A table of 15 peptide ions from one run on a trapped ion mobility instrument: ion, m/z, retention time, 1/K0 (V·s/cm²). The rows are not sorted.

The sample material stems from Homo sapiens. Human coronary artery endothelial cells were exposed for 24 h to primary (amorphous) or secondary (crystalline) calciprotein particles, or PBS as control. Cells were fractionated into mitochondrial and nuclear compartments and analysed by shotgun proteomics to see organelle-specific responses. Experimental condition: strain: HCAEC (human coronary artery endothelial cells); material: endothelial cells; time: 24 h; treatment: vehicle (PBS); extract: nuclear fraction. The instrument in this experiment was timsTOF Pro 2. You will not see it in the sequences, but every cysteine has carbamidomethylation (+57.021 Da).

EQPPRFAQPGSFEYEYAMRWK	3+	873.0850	35.9	1.039
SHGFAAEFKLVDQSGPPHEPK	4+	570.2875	23.7	0.851
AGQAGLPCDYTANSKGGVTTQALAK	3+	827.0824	22.4	0.983
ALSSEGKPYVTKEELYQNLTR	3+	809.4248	25.4	1.008
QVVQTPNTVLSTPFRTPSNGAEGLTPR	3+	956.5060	37.1	1.019
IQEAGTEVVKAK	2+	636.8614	9.9	0.990
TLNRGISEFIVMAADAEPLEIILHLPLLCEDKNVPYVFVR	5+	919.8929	54.5	1.080
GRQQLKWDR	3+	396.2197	8.4	0.755
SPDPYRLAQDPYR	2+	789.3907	21.4	1.019
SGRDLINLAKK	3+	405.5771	12.5	0.720
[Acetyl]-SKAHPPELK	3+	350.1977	9.1	0.701
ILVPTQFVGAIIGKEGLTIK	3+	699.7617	51.0	0.993
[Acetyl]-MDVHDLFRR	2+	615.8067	32.5	0.933
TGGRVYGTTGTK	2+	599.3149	7.4	0.925
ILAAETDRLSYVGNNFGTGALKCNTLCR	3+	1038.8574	35.3	1.120